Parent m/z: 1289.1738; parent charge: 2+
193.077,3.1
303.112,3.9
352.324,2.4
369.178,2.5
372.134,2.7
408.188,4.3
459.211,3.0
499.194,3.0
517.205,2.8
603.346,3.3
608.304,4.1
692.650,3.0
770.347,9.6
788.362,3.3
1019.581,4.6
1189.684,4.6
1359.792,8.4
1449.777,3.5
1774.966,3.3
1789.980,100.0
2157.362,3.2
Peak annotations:
y5	603.346
y9	1019.581
y11	1189.684
y13	1359.792
y17	1789.980
b5	517.205
b8	788.362
b5-H2O	499.194
b8-H2O	770.347
int C(cam)AA	303.112
Sequences that fit:
- EGVC(cam)AASLPTTMGIVAGFLVQNTLK, probability 90%
Calculated monoisotopic mass: 2576.3342 Da
Share of listed intensity explained: 80%
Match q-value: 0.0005
Neutral mass: 2576.333 Da

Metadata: Material from Nematostella vectensis was analysed. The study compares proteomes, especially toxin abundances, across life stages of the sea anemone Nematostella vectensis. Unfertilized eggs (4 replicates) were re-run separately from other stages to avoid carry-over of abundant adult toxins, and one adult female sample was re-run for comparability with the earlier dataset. Digestion of the proteins employed trypsin. Which instrument? Q Exactive. Fragments with a clear isotope pattern were recalculated as singly charged ions.